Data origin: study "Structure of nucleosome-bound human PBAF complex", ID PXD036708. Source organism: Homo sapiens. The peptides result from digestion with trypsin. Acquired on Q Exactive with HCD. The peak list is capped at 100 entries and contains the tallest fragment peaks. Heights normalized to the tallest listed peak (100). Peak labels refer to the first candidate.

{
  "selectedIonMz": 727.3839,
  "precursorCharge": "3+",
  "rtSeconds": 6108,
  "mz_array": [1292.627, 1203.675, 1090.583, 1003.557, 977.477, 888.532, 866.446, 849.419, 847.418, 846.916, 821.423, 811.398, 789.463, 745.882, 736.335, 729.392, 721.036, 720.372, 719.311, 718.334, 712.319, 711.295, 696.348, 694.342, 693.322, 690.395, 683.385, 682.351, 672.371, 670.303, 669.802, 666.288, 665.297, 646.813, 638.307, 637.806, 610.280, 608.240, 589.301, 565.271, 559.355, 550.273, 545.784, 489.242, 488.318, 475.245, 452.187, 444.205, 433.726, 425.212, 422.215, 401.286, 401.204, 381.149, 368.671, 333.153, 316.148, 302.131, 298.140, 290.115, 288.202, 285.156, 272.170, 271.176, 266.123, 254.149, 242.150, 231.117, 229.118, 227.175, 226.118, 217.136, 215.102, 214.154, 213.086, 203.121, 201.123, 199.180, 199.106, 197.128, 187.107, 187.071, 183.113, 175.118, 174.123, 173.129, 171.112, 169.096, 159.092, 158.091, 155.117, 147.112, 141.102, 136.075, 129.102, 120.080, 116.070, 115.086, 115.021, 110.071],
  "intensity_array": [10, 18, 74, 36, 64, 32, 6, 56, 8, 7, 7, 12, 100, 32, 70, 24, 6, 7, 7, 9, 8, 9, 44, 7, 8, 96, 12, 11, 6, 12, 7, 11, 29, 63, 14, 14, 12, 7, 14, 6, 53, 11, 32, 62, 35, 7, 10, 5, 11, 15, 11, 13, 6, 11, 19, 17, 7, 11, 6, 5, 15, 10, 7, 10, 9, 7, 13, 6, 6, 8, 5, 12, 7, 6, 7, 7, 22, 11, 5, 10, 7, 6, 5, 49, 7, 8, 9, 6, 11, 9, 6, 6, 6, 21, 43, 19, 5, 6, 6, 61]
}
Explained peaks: 175.118 -> y1+, 288.202 -> y2+, 401.286 -> y3+, 488.318 -> y4+, 559.355 -> y5+, 690.395 -> y6+, 789.463 -> y7+, 888.532 -> y8+, 1003.557 -> y9+, 1203.675 -> y11+, 285.156 -> b2+, 422.215 -> b3+, 550.273 -> b4+, 665.297 -> b5+, 333.153 -> b5++, 736.335 -> b6+, 368.671 -> b6++, 849.419 -> b7+, 425.212 -> b7++, 977.477 -> b8+, 489.242 -> b8++, 545.784 -> b9++, 589.301 -> b10++, 1292.627 -> b11+, 646.813 -> b11++, 696.348 -> b12++, 745.882 -> b13++, 811.398 -> b14++, 846.916 -> b15++, 158.091 -> y1-NH3+, 271.176 -> y2-NH3+, 719.311 -> b6-NH3+, 637.806 -> b11-H2O++, 129.102 -> a1+, 821.423 -> a7+, 173.129 -> internal-IS-CO, 183.113 -> internal-IS-H2O, 187.071 -> internal-DA, 187.107 -> internal-DV-CO, 199.180 -> internal-LL-CO, 201.123 -> internal-IS, 203.121 -> internal-VM-CO, 214.154 -> internal-LQ-CO, 215.102 -> internal-DV, 227.175 -> internal-LL, 231.117 -> internal-VM, 242.150 -> internal-LQ, 266.123 -> internal-QH, 290.115 -> internal-MAS, 298.140 -> internal-ISD-H2O, 302.131 -> internal-SDV, 316.148 -> internal-ISD, 381.149 -> internal-HQD, 401.204 -> internal-SDVV, 444.205 -> internal-QISD, 452.187 -> internal-HQDA, 110.071 -> immonium H, 638.307 -> b11-H2O++ isotope, 847.418 -> b15++ isotope
Likeliest peptide: [Carbamidomethyl]-VQHQDALQISDVVMASLLR
Reliability: tentative
Other contenders: VQH[Carbamidomethyl]QDALQISDVVMASLLR, doubtful
Observed mass: 2179.130 Da